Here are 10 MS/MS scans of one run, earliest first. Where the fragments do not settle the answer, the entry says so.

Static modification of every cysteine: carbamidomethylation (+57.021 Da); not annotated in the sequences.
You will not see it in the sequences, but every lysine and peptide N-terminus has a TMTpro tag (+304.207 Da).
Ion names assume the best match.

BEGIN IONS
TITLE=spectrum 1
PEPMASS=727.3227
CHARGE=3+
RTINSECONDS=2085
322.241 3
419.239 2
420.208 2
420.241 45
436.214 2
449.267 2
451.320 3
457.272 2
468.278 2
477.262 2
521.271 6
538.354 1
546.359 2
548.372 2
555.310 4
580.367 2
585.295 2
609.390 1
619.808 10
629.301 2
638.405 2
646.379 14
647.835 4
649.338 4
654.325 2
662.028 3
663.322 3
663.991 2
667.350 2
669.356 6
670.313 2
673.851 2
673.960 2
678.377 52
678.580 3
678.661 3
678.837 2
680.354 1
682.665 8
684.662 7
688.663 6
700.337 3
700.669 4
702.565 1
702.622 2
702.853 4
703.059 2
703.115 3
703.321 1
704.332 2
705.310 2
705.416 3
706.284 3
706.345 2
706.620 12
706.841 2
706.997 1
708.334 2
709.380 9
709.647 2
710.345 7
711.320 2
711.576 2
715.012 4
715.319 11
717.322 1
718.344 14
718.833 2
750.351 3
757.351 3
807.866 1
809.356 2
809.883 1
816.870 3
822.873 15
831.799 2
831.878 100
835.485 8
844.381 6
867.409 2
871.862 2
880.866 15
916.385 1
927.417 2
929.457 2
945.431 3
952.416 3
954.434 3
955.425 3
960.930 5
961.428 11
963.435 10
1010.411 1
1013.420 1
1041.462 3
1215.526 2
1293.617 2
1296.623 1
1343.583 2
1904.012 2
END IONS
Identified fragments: y(16)-H3PO4(2+) 831.878 | b(1) 420.241 | y(16)(2+) 880.866 | b(9)-H3PO4(2+) 619.808 | y(8) 844.381 | b(6)(2+) 521.271 | a(2) 555.310 | b(12)-H3PO4(2+) 750.351 | b(16)-H3PO4(2+) 954.434 | y(11)-H3PO4 1041.462 | b(10)-H3PO4(2+) 663.322 | y(7) 757.351 | y(16)-H2O(2+) 871.862 | b(8)(2+) 585.295 | b(14)-H3PO4(2+) 867.409 | y(4) 436.214 | b(11)-H3PO4(2+) 706.841 | y(13)-H3PO4 1215.526 | y(6) 670.313 | y(14)-H3PO4 1343.583 | b(14)(2+) 916.385
Likeliest peptide: DYRQSSGAS[+79.9663]SSSFSSSR, 99%
Mods: phosphorylation on S9
Monoisotopic mass: 2178.9504 Da
Cleavages seen: 8 of 16
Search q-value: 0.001
Observed mass: 2178.946 Da

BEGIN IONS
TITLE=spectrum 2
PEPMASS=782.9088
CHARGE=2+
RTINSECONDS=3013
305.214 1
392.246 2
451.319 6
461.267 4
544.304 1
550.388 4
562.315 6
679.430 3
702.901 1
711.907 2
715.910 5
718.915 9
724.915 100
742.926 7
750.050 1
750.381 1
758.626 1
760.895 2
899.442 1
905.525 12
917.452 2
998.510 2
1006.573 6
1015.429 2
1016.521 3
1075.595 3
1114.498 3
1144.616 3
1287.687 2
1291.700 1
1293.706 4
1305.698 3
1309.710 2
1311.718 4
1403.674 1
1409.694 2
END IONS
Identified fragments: y(5) 905.525 | y(6) 1006.573 | b(3)-H3PO4 562.315 | y(1) 451.319 | y(2) 550.388 | b(2)-H3PO4 461.267 | b(7) 1114.498 | y(3) 679.430 | y(7)-H3PO4 1075.595 | b(7)-H3PO4 1016.521 | b(1) 392.246 | b(6)-H3PO4 917.452 | b(6) 1015.429 | intact tag 305.214
Likeliest peptide: SS[+79.9663]TPEEVK, 90% or SST[+79.9663]PEEVK, 5%
These differ only in where the modification sits.
Mods: phosphorylation on S2
Monoisotopic mass: 1563.8042 Da
Cleavages seen: 6 of 7
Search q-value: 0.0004
Observed mass: 1563.803 Da

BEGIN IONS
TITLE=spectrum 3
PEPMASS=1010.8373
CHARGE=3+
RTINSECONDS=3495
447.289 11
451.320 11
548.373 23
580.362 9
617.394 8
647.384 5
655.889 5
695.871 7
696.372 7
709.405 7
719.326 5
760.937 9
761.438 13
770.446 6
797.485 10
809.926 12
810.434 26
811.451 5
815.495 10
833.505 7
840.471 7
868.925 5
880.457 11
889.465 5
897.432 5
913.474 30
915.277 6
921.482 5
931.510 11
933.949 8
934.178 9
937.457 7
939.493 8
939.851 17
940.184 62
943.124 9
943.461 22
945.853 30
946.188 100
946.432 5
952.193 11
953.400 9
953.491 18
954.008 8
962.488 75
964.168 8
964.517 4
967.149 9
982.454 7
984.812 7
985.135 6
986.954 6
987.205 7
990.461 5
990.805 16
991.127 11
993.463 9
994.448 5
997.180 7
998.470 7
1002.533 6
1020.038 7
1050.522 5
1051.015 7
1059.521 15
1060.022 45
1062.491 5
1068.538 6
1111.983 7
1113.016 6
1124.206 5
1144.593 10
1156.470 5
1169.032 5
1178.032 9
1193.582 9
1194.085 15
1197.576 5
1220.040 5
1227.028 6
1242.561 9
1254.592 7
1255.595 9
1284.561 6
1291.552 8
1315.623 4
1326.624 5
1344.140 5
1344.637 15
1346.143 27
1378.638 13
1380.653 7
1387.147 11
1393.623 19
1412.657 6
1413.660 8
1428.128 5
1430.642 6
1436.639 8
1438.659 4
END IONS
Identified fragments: y(5) 913.474 | y(2) 548.373 | b(13)(2+) 1059.521 | b(8)-H3PO4(2+) iso1 761.438 | b(8)(2+) 809.926 | y(1) 451.320 | y(5)-H3PO4 815.495 | y(8) iso1 1255.595 | b(8)-H3PO4(2+) 760.937 | y(10) iso1 1413.660 | y(3)-H3PO4 617.394 | y(8) 1254.592 | b(13)-NH3(2+) 1051.015 | b(6)(2+) iso1 696.372 | b(6)(2+) 695.871 | y(10) 1412.657 | b(13)-H2O(2+) 1050.522
Likeliest peptide: RKNS[+79.9663]TDLDSAPEDPTS[+79.9663]PK, 45% or RKNST[+79.9663]DLDSAPEDPTS[+79.9663]PK, 35%
These differ only in where the modification sits.
Observed mass: 3029.490 Da

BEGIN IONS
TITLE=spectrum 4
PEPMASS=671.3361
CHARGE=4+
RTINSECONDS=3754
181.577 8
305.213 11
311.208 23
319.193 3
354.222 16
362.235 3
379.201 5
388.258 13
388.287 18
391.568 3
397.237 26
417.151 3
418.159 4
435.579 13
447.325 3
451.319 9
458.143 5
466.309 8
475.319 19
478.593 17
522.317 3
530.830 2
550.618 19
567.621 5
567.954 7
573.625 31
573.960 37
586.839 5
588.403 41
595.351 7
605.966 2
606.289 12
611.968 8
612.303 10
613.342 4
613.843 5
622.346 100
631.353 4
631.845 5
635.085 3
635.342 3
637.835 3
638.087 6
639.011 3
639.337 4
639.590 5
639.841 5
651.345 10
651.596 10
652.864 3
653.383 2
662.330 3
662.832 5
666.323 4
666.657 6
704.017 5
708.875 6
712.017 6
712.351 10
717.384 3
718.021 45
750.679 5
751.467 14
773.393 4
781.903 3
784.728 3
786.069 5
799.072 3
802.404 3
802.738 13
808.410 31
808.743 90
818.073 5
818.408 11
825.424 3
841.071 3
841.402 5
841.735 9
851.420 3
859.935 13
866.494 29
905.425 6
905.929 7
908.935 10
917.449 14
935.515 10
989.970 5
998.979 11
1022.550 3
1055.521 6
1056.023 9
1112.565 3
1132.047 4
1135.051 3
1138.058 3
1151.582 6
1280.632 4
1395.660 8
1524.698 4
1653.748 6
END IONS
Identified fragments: b(3) 588.403 | b(5) 866.494 | y(7)(3+) 397.237 | y(5)(3+) 311.208 | y(11)(3+) 550.618 | b(2) 475.319 | y(9)(3+) 478.593 | y(6)(3+) 354.222 | b(4) 751.467 | y(13)-H3PO4(2+) 917.449 | y(8)(3+) 435.579 | y(4)(2+) 388.258 | y(12)-H3PO4(2+) 859.935 | y(12)(3+) 606.289 | y(14)-H3PO4(2+) 998.979 | intact tag 305.213 | b(6)-H3PO4 935.515 | y(1) 451.319 | y(15)-H3PO4(2+) iso1 1056.023 | b(10)-H3PO4 1395.660 | y(5)(2+) 466.309 | y(7)(2+) 595.351 | b(13)-H3PO4(2+) iso1 905.929 | y(9)-NH3(2+) 708.875 | b(12)-H3PO4 1653.748 | b(8)-H3PO4 1151.582 | y(15)-H3PO4(2+) 1055.521 | b(13)-H3PO4(2+) 905.425 | y(7)-NH3(2+) 586.839 | b(9)-H3PO4 1280.632 | y(10)-NH3(2+) 773.393 | b(11)-H3PO4 1524.698 | b(1) 362.235 | y(9)(2+) 717.384 | y(11)(2+) 825.424 | b(7)-H3PO4 1022.550 | y(6)-NH3(2+) 522.317 | y(8)(2+) 652.864 | y(10)(2+) 781.903 | a(2) 447.325 | y(6)(2+) 530.830
Likeliest peptide: GLLYDS[+79.9663]SEEDEERPARK, 85% or GLLYDSS[+79.9663]EEDEERPARK, 10%
These differ only in where the modification sits.
Mods: phosphorylation on S6
Monoisotopic mass: 2681.3195 Da
Cleavages seen: 14 of 16
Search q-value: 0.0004
Observed mass: 2681.315 Da

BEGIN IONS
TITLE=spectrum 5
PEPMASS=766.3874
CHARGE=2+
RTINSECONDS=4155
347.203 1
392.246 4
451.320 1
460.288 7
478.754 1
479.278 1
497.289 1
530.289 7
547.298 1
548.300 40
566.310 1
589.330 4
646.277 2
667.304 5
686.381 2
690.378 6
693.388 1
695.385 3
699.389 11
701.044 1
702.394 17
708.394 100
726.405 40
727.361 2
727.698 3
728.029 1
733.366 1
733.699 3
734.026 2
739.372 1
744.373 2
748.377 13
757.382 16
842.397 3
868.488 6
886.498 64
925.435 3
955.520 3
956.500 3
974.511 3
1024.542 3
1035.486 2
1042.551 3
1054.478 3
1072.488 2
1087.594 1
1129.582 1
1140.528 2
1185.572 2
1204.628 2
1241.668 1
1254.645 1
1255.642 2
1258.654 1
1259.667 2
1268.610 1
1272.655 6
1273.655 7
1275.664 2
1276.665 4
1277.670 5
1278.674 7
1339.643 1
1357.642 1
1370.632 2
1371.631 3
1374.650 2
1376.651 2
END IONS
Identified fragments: y(8) 886.498 | b(3)-H3PO4 548.300 | parent-H2O(2+) 757.382 | y(4) 460.288 | y(6) 690.378 | y(8)-H2O 868.488 | b(1) 392.246 | y(5) 589.330 | b(5) 842.397 | y(10)-H3PO4 1042.551 | b(6)-H2O 925.435 | y(9)-H3PO4 955.520 | b(7)-H3PO4 974.511 | b(7)-H2O 1054.478 | b(7) 1072.488 | b(3) 646.277 | y(10) 1140.528 | b(8) 1185.572 | y(9)-H2O 1035.486 | b(2) 479.278 | b(8)-H3PO4 1087.594 | b(10)-H2O 1339.643 | b(9)-H2O 1268.610 | y(3) 347.203
Likeliest peptide: SSS[+79.9663]PVTELTAR, 99%
Mods: phosphorylation on S3
Monoisotopic mass: 1530.7615 Da
Cleavages seen: 7 of 10
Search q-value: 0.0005
Observed mass: 1530.760 Da

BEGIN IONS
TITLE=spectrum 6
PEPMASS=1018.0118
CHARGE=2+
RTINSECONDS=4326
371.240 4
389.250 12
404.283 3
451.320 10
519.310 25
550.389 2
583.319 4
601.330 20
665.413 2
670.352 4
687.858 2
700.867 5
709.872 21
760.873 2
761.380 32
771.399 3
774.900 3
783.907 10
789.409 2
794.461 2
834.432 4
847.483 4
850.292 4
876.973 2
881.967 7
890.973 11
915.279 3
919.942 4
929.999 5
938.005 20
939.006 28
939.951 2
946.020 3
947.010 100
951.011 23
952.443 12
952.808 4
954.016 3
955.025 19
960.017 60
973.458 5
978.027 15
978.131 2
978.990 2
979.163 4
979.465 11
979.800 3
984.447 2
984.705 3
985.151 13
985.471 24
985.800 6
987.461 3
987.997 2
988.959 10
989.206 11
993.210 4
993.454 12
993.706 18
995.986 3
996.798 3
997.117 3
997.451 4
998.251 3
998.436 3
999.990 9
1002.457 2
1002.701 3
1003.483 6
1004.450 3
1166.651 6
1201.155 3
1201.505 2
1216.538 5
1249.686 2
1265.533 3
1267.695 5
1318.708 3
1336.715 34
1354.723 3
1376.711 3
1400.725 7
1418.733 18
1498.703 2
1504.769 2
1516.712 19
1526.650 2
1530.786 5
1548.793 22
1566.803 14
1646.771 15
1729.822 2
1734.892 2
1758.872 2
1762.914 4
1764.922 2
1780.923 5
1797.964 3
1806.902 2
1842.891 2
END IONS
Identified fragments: b(9)-H3PO4 1336.715 | b(2) 519.310 | b(11)-H3PO4 1548.793 | y(12)-H3PO4(2+) 709.872 | y(5) 601.330 | y(12) 1516.712 | y(12)-H3PO4 1418.733 | b(11) 1646.771 | y(3) 389.250 | b(13)-H3PO4(2+) 881.967 | b(7) 1166.651 | b(8) 1267.695 | y(3)-H2O 371.240 | y(6)-H3PO4 670.352 | y(5)-H2O 583.319 | b(13)-H3PO4 1762.914 | b(5) 847.483 | y(7)-H3PO4 771.399 | b(11)-H3PO4(2+) 774.900 | b(1) 404.283 | y(12)-H2O 1498.703 | b(8)-H2O 1249.686 | b(12)-H2O 1729.822 | b(13)-H2O 1842.891
Likeliest peptide: VDNLTYRTS[+79.9663]PDTLR, 99%
Mods: phosphorylation on S9
Monoisotopic mass: 2034.0108 Da
Cleavages seen: 7 of 13
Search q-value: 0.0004
Observed mass: 2034.009 Da

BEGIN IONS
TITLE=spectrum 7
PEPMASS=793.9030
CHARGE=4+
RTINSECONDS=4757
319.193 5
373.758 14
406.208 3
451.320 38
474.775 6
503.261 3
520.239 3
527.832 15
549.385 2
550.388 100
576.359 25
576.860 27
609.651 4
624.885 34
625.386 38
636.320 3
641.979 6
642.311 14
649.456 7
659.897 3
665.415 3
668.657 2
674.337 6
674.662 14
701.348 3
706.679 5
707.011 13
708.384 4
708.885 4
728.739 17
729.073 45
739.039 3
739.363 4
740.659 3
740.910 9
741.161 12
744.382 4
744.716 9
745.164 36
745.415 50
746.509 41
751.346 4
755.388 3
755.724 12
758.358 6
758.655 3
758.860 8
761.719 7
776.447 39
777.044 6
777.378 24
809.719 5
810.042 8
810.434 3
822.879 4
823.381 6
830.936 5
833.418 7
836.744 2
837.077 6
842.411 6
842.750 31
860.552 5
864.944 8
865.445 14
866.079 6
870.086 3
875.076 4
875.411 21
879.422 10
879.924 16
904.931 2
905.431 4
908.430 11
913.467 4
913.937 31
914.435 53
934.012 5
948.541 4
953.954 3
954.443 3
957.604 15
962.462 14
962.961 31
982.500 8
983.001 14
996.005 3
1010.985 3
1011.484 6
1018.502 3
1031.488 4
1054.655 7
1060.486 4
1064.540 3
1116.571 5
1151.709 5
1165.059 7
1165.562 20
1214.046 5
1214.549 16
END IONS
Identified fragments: y(2) 550.388 | b(13)-H3PO4(2+) iso1 914.435 | y(4) 746.509 | y(1) 451.320 | y(9)(2+) iso1 625.386 | y(9)(2+) 624.885 | b(13)-H3PO4(2+) 913.937 | b(14)-H3PO4(2+) iso1 962.961 | b(12)(2+) iso1 879.924 | y(7)(2+) 527.832 | y(6) 957.604 | y(4)(2+) 373.758 | b(14)-H3PO4(2+) 962.462 | b(12)(2+) 879.422 | b(10)(2+) iso1 758.860 | y(3) 649.456 | b(18)-H3PO4(2+) 1165.059 | y(7) 1054.655 | b(6)(2+) 474.775 | b(10)(2+) 758.358 | b(11)(2+) iso1 823.381 | b(15)-H3PO4(2+) iso1 1011.484 | b(18)(2+) 1214.046 | y(8) 1151.709 | y(5) 860.552 | y(10)(2+) iso1 708.885 | y(10)(2+) 708.384 | b(20)(3+) 875.076 | b(11)(2+) 822.879 | b(6) 948.541 | int PPPN 406.208 | int PPPPN 503.261 | b(8)(2+) 636.320 | b(15)-H3PO4(2+) 1010.985
Likeliest peptide: TGIRTDS[+79.9663]REDEIS[+79.9663]PPPPNPVVK, 98%
Mods: phosphorylation on S7 and phosphorylation on S13
Monoisotopic mass: 3171.5864 Da
Cleavages seen: 14 of 21
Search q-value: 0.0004
Observed mass: 3171.583 Da

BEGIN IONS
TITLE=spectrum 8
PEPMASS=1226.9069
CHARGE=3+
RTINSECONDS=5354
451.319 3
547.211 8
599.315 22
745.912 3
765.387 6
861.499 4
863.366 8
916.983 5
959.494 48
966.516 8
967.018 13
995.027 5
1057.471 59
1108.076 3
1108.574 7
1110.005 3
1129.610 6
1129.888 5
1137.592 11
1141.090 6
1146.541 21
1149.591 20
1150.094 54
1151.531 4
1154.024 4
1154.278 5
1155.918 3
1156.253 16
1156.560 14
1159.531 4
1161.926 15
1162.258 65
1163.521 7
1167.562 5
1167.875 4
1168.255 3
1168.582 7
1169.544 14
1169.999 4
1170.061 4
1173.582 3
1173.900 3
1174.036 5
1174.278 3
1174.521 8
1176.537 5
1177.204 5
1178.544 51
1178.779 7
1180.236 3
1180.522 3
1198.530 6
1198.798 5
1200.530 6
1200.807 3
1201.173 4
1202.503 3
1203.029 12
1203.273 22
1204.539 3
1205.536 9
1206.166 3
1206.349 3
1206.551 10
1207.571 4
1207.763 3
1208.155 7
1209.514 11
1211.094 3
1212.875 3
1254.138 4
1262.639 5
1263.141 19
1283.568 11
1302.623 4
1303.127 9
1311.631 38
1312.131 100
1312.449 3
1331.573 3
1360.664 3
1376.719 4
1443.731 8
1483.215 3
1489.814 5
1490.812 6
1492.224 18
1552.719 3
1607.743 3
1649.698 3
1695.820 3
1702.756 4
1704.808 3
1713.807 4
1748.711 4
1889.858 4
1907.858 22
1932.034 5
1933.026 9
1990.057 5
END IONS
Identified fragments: b(23)(2+) iso1 1312.131 | y(9) 1057.471 | y(9)-H3PO4 959.494 | b(23)(2+) 1311.631 | y(5) 599.315 | b(21)-H3PO4(2+) 1149.591 | b(17)(2+) iso1 967.018 | y(11) 1283.568 | b(8) 1137.592 | b(23)-NH3(2+) 1303.127 | b(17) iso1 1933.026 | b(17)(2+) 966.516 | y(7) 863.366 | b(20)(2+) iso1 1108.574 | b(12) iso1 1490.812 | y(7)-H3PO4 765.387 | b(23)-H3PO4(2+) 1262.639 | b(12) 1489.814 | b(17) 1932.034 | b(18)(2+) 995.027 | b(16)(2+) 916.983 | b(23)-H2O(2+) 1302.623 | b(11) 1376.719 | b(20)(2+) 1108.076
Likeliest peptide: AFRGQGSEPAAITGGQVGPET[+79.9663]PEPPPS[+79.9663]PPETR, 90%
Mods: phosphorylation on T21 and phosphorylation on S27
Monoisotopic mass: 3677.7089 Da
Cleavages seen: 11 of 31
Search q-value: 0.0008
Observed mass: 3677.699 Da

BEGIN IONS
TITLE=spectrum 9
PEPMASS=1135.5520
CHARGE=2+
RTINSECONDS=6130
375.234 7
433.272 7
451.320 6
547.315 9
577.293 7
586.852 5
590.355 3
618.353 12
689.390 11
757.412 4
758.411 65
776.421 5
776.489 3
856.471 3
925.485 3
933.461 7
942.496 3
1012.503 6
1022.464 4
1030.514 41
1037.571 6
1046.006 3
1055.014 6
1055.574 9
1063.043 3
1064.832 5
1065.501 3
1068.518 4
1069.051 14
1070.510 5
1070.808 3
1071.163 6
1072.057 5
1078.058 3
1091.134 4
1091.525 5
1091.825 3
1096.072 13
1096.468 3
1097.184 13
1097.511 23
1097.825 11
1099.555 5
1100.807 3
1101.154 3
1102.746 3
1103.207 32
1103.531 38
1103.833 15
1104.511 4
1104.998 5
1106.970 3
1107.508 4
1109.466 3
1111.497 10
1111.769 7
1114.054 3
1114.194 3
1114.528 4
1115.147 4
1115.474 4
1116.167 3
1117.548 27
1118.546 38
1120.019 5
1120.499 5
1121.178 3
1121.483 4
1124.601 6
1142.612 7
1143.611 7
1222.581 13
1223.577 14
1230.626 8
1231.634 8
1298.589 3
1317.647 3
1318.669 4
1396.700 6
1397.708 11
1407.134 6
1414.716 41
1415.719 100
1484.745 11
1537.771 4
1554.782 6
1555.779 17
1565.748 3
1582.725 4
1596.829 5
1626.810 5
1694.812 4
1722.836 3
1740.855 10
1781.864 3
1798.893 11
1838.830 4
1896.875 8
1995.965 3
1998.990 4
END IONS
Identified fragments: b(5)-H3PO4 758.411 | y(14) 1414.716 | y(10) 1030.514 | y(11) iso1 1118.546 | y(11) 1117.548 | b(9)-H2O iso1 1223.577 | b(9)-H2O 1222.581 | b(3) 618.353 | y(14)-H2O iso1 1397.708 | b(4) 689.390 | b(2) 547.315 | b(8)-H3PO4 1055.574 | y(12) iso1 1231.634 | y(12) 1230.626 | y(5) 577.293 | b(1) 433.272 | y(3) 375.234 | b(9)-H3PO4 iso1 1143.611 | y(9) 933.461 | b(9)-H3PO4 1142.612 | y(14)-H2O 1396.700 | y(10)-H2O 1012.503 | y(16)-H3PO4 1554.782 | b(7)-H2O 1022.464 | b(7)-H3PO4 942.496 | a(3) 590.355
Likeliest peptide: QNAAS[+79.9663]PSLSPGGLESDLSR, 99%
Mods: phosphorylation on S5
Monoisotopic mass: 2269.0912 Da
Cleavages seen: 11 of 18
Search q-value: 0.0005
Observed mass: 2269.089 Da

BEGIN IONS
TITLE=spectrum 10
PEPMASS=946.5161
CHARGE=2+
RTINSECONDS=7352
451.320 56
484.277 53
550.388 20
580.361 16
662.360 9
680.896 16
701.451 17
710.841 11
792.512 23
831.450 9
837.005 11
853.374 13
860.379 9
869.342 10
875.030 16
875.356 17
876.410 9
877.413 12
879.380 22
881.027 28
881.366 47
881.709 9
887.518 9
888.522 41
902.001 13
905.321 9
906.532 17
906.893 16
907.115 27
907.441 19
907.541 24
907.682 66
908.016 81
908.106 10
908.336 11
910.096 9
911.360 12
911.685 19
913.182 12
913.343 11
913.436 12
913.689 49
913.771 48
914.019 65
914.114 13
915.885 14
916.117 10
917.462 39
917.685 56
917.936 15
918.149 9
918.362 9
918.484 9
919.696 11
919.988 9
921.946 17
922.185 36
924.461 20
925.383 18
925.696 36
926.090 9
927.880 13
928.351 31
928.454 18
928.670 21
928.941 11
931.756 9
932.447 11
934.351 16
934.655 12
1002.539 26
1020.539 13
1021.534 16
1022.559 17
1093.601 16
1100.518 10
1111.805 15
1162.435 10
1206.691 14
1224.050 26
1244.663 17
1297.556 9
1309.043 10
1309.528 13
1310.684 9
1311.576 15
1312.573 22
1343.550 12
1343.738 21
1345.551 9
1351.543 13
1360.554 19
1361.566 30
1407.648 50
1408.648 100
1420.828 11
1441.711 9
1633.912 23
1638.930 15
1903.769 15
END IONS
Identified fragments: y(1) 451.320 | b(7)-H3PO4 1002.539 | y(5) 907.541 | y(4) 792.512 | b(10)-H3PO4 1343.738 | y(2) 550.388 | y(6) 1022.559 | b(9)-H3PO4 1244.663 | b(4)-H3PO4 701.451 | y(7) 1093.601 | y(8) 1206.691 | y(10) 1420.828 | b(7) 1100.518 | b(10) 1441.711 | b(6)-H3PO4 887.518
Likeliest peptide: S[+79.9663]TLLADDLEVK, 85%
Mods: phosphorylation on S1
Monoisotopic mass: 1891.0201 Da
Cleavages seen: 8 of 10
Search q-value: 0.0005
Observed mass: 1891.018 Da

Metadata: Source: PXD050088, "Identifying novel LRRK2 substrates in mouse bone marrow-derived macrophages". Material from Mus musculus was analysed. The study asks how the Parkinson's disease-linked LRRK2 G2019S variant, and a kinase-dead D1994A mutant, change LRRK2 substrate phosphorylation in mouse bone marrow-derived macrophages after lysosomal damage. Wild-type and mutant macrophages, untreated or treated with LLOMe, were compared by TMTpro 16-plex proteomics and phosphoproteomics with four replicates per condition. Proteins were proteolysed with trypsin. Fragmentation: CID; instrument: Orbitrap Eclipse.